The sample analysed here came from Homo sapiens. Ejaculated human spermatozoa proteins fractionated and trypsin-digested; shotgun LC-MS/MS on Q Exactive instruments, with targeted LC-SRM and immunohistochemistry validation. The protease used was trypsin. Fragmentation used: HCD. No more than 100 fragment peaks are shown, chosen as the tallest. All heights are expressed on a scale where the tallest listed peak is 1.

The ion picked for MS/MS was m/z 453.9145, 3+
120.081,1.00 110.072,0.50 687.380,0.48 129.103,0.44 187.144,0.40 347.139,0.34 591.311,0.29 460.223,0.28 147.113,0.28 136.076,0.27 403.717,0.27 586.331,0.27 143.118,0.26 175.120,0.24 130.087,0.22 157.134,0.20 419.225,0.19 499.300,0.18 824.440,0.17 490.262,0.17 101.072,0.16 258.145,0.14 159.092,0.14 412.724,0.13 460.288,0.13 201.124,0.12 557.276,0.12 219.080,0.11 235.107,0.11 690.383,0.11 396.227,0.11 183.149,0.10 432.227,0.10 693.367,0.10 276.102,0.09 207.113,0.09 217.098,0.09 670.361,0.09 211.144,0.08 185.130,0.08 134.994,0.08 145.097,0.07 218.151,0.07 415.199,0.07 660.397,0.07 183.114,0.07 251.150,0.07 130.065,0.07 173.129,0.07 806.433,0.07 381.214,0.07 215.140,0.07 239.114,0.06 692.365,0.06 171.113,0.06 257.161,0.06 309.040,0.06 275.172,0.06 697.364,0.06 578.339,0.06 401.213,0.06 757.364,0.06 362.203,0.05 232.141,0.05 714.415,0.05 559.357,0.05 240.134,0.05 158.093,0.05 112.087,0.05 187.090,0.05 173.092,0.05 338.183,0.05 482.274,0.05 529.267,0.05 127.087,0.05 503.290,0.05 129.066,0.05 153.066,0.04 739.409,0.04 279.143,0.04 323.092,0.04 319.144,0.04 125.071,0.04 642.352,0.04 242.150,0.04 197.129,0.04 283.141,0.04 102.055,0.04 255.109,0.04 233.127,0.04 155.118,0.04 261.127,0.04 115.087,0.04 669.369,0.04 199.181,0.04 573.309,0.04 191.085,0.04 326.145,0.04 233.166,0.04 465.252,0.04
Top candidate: M(+15.99)AGAIPLVTAGSQK, probability 99%
Calculated mass: 1358.7228 Da
Protein's organism: Homo sapiens
Fragment ions: {"imm(Q)": 101.07, "y1-H2O": 129.10, "y1-NH3": 130.09, "y1": 147.11, "y3-NH3²⁺": 173.09, "a2": 191.09, "b2": 219.08, "internal GAI": 242.15, "y2-H2O": 257.16, "y2-NH3": 258.15, "y2": 275.17, "b3": 276.10, "b4-CH4SO": 283.14, "a4": 319.14, "b4": 347.14, "y3": 362.20, "b5-CH4SO": 396.23, "y4-H2O": 401.21, "y4": 419.23, "a5": 432.23, "b5": 460.22, "y5": 490.26, "b6": 557.28, "y6": 591.31, "b7": 670.36, "y7": 690.38}